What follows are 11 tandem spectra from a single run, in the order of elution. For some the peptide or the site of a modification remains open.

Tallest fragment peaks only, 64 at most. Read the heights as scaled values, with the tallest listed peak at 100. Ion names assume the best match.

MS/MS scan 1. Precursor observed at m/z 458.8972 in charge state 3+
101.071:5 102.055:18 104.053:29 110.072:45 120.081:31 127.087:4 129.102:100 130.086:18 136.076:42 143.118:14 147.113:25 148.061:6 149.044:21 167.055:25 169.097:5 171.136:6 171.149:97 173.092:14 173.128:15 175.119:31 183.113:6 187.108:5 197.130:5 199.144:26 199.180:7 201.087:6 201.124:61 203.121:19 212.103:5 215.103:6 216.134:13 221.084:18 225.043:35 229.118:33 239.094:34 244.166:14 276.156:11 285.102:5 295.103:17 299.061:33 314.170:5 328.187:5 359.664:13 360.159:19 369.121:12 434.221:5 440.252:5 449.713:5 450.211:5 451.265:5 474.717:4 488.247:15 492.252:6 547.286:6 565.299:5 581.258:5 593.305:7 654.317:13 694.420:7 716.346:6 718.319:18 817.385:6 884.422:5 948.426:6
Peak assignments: none
Top hit: unknown

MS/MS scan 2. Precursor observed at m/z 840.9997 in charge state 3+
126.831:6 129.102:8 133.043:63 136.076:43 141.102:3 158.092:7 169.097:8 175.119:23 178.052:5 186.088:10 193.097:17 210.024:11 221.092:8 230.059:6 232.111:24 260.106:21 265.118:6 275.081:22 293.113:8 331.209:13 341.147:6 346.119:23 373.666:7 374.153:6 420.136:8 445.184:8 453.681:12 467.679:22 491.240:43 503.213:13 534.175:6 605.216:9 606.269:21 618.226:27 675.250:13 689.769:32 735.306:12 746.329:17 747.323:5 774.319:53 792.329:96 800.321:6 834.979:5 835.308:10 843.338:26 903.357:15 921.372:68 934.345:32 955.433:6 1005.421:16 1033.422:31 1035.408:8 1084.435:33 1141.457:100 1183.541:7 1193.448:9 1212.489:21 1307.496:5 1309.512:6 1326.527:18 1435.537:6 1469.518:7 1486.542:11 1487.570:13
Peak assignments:
- 175.119: y1
- 331.209: y3
- 491.240: y4
- 606.269: y5
- 735.306: y6
- 792.329: y7
- 921.372: y8
- 1084.435: y9
- 1141.457: y10
- 1212.489: y11
- 1326.527: y12
- 1486.542: y13
- 374.153: b3
- 618.226: b5
- 675.250: b6
- 774.319: b7
- 934.345: b8
- 467.679: b8²⁺
- 1033.422: b9
- 1193.448: b10
- 1307.496: b11
- 689.769: b12²⁺
- 1435.537: b13
- 158.092: y1-NH3
- 903.357: y8-H2O
- 1309.512: y12-NH3
- 1469.518: y13-NH3
- 746.329: a7
- 1005.421: a9
- 186.088: NA internal
- 193.097: GY-CO internal
- 221.092: GY internal
- 232.111: VC[+57.0215]-CO internal
- 260.106: VC[+57.0215] internal
- 265.118: YE-CO internal
- 275.081: C[+57.0215]N internal
- 293.113: YE internal
- 346.119: C[+57.0215]NA internal
- 420.136: C[+57.0215]VC[+57.0215] internal
- 445.184: VC[+57.0215]NA internal
- 133.043: immonium C(cam)
- 136.076: immonium Y
Top hit: GRC[+57.0215]EDGVC[+57.0215]VC[+57.0215]NAGYEGEDC[+57.0215]GVR as its M+2 isotope (confidence 0.99)
Calculated monoisotopic mass: 2517.9730 Da | Protein match: Tenascin XB (TNXB, A0ABI7YZP1) | Species: Felis catus

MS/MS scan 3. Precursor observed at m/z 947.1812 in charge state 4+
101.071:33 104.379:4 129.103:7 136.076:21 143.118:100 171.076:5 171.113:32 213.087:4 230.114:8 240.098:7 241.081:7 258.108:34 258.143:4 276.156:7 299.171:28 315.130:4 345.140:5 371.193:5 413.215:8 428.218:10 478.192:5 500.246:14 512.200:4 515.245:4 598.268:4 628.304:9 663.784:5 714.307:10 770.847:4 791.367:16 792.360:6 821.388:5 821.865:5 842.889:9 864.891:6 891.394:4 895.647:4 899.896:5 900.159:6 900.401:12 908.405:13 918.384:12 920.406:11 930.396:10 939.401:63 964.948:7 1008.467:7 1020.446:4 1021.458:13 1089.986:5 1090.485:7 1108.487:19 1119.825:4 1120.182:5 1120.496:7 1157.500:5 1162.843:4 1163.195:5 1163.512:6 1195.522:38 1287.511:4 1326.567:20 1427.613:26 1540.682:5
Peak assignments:
- 276.156: y2
- 413.215: y3
- 500.246: y4
- 628.304: y5
- 791.367: y6
- 920.406: y7
- 1021.458: y8
- 1108.487: y9
- 1195.522: y10
- 598.268: y10²⁺
- 1326.567: y11
- 663.784: y11²⁺
- 1427.613: y12
- 714.307: y12²⁺
- 1540.682: y13
- 770.847: y13²⁺
- 864.891: y15²⁺
- 908.405: y16²⁺
- 964.948: y17²⁺
- 1008.467: y18²⁺
- 1089.986: y19²⁺
- 1119.825: y30³⁺
- 1162.843: y31³⁺
- 171.113: b2
- 299.171: b3
- 428.218: b4
- 515.245: b5
- 129.103: y1-H2O
- 258.143: y2-H2O
- 1090.485: y9-H2O
- 899.896: y16-NH3²⁺
- 1157.500: b11-H2O
- 1020.446: b19-NH3²⁺
- 143.118: a2
- 230.114: QE-CO internal
- 240.098: QE-H2O internal
- 258.108: QE internal
- 345.140: QES internal
- 371.193: IQE internal
- 101.071: immonium Q
- 136.076: immonium Y
- 900.401: y16-NH3²⁺ iso1
Top hit: GIQESTTEQNSKDSTYSLSSTLTMSSTEYQSHEK as its M+1 isotope (confidence 0.98)
Calculated monoisotopic mass: 3783.6905 Da

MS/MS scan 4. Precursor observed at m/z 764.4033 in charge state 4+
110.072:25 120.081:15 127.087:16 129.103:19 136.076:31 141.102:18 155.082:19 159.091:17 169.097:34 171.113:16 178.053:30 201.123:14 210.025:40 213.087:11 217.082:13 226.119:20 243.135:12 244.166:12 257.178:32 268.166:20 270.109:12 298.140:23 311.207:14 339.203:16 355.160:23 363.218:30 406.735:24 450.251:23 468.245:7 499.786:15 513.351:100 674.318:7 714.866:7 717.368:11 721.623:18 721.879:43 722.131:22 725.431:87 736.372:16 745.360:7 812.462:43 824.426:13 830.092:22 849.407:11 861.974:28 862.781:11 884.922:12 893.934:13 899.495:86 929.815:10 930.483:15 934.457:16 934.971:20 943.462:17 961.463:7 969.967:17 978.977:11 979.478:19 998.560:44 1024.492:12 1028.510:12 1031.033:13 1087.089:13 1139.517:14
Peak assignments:
- 513.351: y4
- 257.178: y4²⁺
- 725.431: y6
- 363.218: y6²⁺
- 812.462: y7
- 406.735: y7²⁺
- 899.495: y8
- 450.251: y8²⁺
- 998.560: y9
- 499.786: y9²⁺
- 861.974: y17²⁺
- 1087.089: y21²⁺
- 862.781: y25³⁺
- 721.623: y28⁴⁺
- 171.113: b2
- 268.166: b3
- 339.203: b4
- 468.245: b5
- 714.866: b14²⁺
- 943.462: b19²⁺
- 978.977: b20²⁺
- 1028.510: b21²⁺
- 129.103: y1-H2O
- 934.457: b19-H2O²⁺
- 311.207: a4
- 127.087: GP-CO internal
- 141.102: PA-CO internal
- 155.082: GP internal
- 169.097: PA internal
- 213.087: PD internal
- 217.082: ES internal
- 226.119: GPA internal
- 298.140: PAE internal
- 355.160: GPAE internal
- 110.072: immonium H
- 721.879: y28⁴⁺ iso1
- 722.131: y28⁴⁺ iso2
- 979.478: b20²⁺ iso1
Top hit: IGPAEVENALAEHPAVAESAVVSSPDPIRK as its M+1 isotope (confidence 0.90)
Calculated monoisotopic mass: 3052.5829 Da | Protein match: medium-chain acyl-CoA ligase (ACSM1, A0ABI7Z394) | Species: Felis catus

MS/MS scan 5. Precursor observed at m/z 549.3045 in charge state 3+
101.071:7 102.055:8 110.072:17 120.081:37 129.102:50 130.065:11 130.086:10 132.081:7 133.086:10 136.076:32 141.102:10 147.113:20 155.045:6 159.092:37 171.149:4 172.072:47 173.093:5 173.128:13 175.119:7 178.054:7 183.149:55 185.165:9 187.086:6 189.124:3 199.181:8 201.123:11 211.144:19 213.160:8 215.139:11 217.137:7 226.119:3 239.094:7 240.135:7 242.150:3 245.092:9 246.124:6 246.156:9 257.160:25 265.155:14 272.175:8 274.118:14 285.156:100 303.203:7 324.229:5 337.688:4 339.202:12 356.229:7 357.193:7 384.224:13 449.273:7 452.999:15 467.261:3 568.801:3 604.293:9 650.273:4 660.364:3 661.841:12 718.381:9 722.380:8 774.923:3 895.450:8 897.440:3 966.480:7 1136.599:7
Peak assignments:
- 147.113: y1
- 303.203: y3
- 604.293: y6
- 895.450: y8
- 966.480: y9
- 1136.599: y11
- 568.801: y11²⁺
- 661.841: y12²⁺
- 718.381: y13²⁺
- 774.923: y14²⁺
- 211.144: b2
- 324.229: b3
- 129.102: y1-H2O
- 130.086: y1-NH3
- 183.149: a2
- 242.150: GLA internal
- 357.193: LWG internal
- 102.055: immonium E
- 136.076: immonium Y
- 159.092: immonium W
Top hit: PILWGLAYKGEDGVK (confidence 0.99)
Calculated monoisotopic mass: 1644.8875 Da | Protein match: FMN hydroxy acid dehydrogenase domain-containing protein (HAO2, A0ABI8A0E3) | Species: Felis catus

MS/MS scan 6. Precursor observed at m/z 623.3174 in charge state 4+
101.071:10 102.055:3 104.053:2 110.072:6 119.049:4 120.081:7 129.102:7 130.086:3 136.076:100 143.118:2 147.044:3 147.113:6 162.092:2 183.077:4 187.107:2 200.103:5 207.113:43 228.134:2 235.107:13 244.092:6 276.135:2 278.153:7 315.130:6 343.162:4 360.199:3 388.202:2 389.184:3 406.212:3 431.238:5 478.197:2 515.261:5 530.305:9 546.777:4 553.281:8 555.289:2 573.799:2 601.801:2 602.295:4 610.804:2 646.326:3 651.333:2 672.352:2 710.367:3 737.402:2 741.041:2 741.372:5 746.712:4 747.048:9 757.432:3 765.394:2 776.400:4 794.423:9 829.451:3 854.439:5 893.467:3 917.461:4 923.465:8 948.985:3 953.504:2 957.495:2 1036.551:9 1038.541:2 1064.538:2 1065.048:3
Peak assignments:
- 147.113: y1
- 278.153: y2
- 406.212: y3
- 553.281: y4
- 737.402: y6
- 794.423: y7
- 923.465: y8
- 1036.551: y9
- 651.333: y11²⁺
- 893.467: y15²⁺
- 957.495: y16²⁺
- 1064.538: y18²⁺
- 776.400: y20³⁺
- 235.107: b2
- 478.197: b4
- 129.102: y1-H2O
- 130.086: y1-NH3
- 388.202: y3-H2O
- 389.184: y3-NH3
- 573.799: y10-H2O²⁺
- 948.985: y16-NH3²⁺
- 207.113: a2
- 200.103: AQ internal
- 228.134: VQ internal
- 244.092: QD internal
- 276.135: FQ internal
- 315.130: AQD internal
- 343.162: QDV internal
- 101.071: immonium Q
- 102.055: immonium E
- 104.053: immonium M
- 110.072: immonium H
- 120.081: immonium F
- 136.076: immonium Y
- 1065.048: y18²⁺ iso1
Top hit: YAQDVQEKLNHQLEGLAFQMK (confidence 0.99)
Calculated monoisotopic mass: 2489.2373 Da | Protein match: Apolipoprotein A-IV (APOA4, M3W955) | Species: Felis catus

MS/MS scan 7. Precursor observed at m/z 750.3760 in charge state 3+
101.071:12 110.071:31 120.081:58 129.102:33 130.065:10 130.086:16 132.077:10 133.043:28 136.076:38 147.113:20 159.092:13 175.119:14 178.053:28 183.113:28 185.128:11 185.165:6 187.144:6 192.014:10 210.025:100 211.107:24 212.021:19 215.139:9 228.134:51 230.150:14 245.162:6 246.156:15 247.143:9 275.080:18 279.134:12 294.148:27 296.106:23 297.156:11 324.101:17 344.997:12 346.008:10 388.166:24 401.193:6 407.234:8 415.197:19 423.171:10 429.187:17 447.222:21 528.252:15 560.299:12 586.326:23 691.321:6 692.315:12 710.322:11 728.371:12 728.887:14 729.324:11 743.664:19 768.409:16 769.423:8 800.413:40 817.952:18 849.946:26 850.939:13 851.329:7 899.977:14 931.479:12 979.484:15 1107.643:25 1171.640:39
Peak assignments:
- 147.113: y1
- 294.148: y2
- 407.234: y3
- 1171.640: y10
- 586.326: y10²⁺
- 800.413: y14²⁺
- 849.946: y15²⁺
- 931.479: y16²⁺
- 228.134: b2
- 388.166: b3
- 129.102: y1-H2O
- 130.086: y1-NH3
- 230.150: y2-CH4SO
- 1107.643: y10-CH4SO
- 817.952: y15-CH4SO²⁺
- 211.107: b2-NH3
- 692.315: b12-NH3²⁺
- 423.171: C[+57.0215]YV internal
- 429.187: SGFH internal
- 101.071: immonium Q
- 110.071: immonium H
- 120.081: immonium F
- 133.043: immonium C(cam)
- 136.076: immonium Y
Top hit: LNC[+57.0215]YVSGFHPPQIDITLM[+15.9949]K (confidence 0.90)
Calculated monoisotopic mass: 2248.1020 Da | Protein match: Beta-2-microglobulin (B2M, Q5MGS7) | Species: Felis catus

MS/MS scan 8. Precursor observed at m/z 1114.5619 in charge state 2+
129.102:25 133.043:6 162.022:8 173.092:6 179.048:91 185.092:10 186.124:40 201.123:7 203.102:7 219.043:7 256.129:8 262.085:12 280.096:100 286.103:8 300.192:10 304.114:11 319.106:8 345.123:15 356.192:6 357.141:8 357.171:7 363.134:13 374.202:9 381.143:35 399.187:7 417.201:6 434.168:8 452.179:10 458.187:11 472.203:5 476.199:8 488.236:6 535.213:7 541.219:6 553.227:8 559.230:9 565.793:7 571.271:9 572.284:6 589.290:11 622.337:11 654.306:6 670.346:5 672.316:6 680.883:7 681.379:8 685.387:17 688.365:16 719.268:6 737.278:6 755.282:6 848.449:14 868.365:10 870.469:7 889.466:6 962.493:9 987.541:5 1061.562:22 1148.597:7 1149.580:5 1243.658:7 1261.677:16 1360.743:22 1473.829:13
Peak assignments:
- 179.048: y1
- 280.096: y2
- 381.143: y3
- 452.179: y4
- 553.227: y5
- 755.282: y7
- 868.365: y8
- 374.202: b4
- 685.387: b7
- 848.449: b8
- 962.493: b9
- 1061.562: b10
- 1148.597: b11
- 1261.677: b12
- 1360.743: b13
- 680.883: b13²⁺
- 1473.829: b14
- 262.085: y2-H2O
- 363.134: y3-H2O
- 434.168: y4-H2O
- 535.213: y5-H2O
- 737.278: y7-H2O
- 356.192: b4-H2O
- 565.793: b11-H2O²⁺
- 1243.658: b12-H2O
- 622.337: b12-H2O²⁺
- 173.092: TA internal
- 185.092: TT-H2O internal
- 186.124: GK internal
- 201.123: SL internal
- 203.102: TT internal
- 286.103: SDT-H2O internal
- 300.192: VSL internal
- 304.114: SDT internal
- 417.201: LSDT internal
- 688.365: PTLYNV internal
- 133.043: immonium C(cam)
- 681.379: b13²⁺ iso1
Top hit: STGKPTLYNVSLVLSDTATTC[+57.0215] (confidence 0.99)
Calculated monoisotopic mass: 2227.1042 Da | Protein match: Ig-like domain-containing protein (A0ABI7X151) | Species: Felis catus

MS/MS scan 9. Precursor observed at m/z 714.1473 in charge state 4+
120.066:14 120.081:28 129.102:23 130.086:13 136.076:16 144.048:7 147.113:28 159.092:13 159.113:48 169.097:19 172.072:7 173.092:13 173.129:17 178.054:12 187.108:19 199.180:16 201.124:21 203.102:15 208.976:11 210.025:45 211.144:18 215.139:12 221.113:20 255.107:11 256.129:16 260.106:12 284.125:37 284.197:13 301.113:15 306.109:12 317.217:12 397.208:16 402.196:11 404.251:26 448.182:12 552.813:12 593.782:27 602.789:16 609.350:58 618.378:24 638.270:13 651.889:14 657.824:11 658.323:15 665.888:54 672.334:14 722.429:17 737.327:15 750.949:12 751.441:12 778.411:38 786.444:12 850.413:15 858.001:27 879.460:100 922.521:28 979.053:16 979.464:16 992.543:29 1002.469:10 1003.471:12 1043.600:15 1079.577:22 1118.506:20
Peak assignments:
- 147.113: y1
- 317.217: y3
- 159.113: y3²⁺
- 404.251: y4
- 618.378: y6
- 778.411: y7
- 879.460: y8
- 992.543: y9
- 1079.577: y10
- 201.124: b2
- 552.813: b10²⁺
- 609.350: b11²⁺
- 665.888: b12²⁺
- 722.429: b13²⁺
- 750.949: b14²⁺
- 129.102: y1-H2O
- 130.086: y1-NH3
- 173.129: a2
- 169.097: PA internal
- 215.139: IT internal
- 284.197: LLG internal
Top hit: LSLHKPALEDLLLGSNASITC[+57.0215]TLSGLK as its M+2 isotope (confidence 0.98)
Calculated monoisotopic mass: 2850.5525 Da

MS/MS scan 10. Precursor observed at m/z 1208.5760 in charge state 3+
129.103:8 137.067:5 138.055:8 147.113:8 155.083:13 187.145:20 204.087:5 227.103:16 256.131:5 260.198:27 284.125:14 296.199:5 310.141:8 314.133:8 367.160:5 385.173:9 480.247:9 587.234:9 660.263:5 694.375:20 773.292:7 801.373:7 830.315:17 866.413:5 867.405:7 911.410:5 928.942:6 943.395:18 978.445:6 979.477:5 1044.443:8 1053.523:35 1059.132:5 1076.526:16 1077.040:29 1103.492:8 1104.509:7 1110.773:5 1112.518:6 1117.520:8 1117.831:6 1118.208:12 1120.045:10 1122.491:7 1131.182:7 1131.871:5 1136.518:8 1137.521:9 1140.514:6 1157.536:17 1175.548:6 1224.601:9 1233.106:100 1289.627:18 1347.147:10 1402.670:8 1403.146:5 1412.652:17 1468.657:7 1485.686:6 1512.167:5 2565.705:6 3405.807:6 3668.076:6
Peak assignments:
- 147.113: y1
- 260.198: y2
- 694.375: y6
- 1053.523: y9
- 1485.686: y13
- 928.942: y16²⁺
- 1076.526: y19²⁺
- 1120.045: y20²⁺
- 1233.106: y22²⁺
- 1289.627: y23²⁺
- 1347.147: y24²⁺
- 1117.520: y30³⁺
- 801.373: b8
- 1044.443: b10
- 1157.536: b11
- 129.103: y1-H2O
- 1468.657: y13-NH3
- 1175.548: y21-H2O²⁺
- 1224.601: y22-NH3²⁺
- 1402.670: y25-NH3²⁺
- 480.247: b5-H2O
- 911.410: b9-H2O
- 1140.514: b11-NH3
- 187.145: a2
- 155.083: GP internal
- 227.103: PE internal
- 284.125: GPE internal
- 314.133: PES internal
- 385.173: GPET internal
Top hit: TLGPETSDQDIPESPVVEELC[+57.0215]SGKPFDAFTDLK as its M+2 isotope (confidence 0.90)
Calculated monoisotopic mass: 3620.7080 Da | Protein match: SMB domain-containing protein (VTN, A0ABI8A335) | Species: Felis catus

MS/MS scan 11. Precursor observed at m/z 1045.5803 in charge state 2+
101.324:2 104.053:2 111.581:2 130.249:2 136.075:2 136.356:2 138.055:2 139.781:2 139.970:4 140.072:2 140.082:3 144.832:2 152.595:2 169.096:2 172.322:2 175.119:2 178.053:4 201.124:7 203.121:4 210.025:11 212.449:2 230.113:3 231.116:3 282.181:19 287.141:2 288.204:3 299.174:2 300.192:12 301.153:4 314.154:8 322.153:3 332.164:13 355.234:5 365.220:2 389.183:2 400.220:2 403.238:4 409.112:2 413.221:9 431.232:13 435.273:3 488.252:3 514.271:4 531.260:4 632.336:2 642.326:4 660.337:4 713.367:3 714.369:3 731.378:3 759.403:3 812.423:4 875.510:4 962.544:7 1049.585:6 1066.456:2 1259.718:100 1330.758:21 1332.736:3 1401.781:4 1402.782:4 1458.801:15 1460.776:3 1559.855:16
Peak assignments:
- 175.119: y1
- 288.204: y2
- 435.273: y3
- 875.510: y7
- 962.544: y8
- 1049.585: y9
- 1259.718: y11
- 1330.758: y12
- 1401.781: y13
- 1458.801: y14
- 1559.855: y15
- 300.192: b3
- 431.232: b4
- 759.403: b8
- 169.096: b2-H2O
- 282.181: b3-H2O
- 413.221: b4-H2O
- 812.423: b9-H2O
- 403.238: a4
- 201.124: SL internal
- 203.121: MV-CO internal
- 230.113: TGA internal
- 231.116: MV internal
- 301.153: TGAA internal
- 314.154: SLM-H2O internal
- 332.164: SLM internal
- 389.183: MVTG internal
- 104.053: immonium M
- 1402.782: y13 iso1
Top hit: VSLMVTGAAPISSPVLMFLR as its M+1 isotope (confidence 0.99)
Calculated monoisotopic mass: 2088.1475 Da | Protein match: Long-chain-fatty-acid--CoA ligase (ACSL5, A0ABI7W132) | Species: Felis catus

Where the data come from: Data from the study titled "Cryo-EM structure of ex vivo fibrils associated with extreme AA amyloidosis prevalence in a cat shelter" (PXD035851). Biological source: Felis catus. The sample was digested using trypsin. Acquisition details: instrument Q Exactive, fragmentation HCD.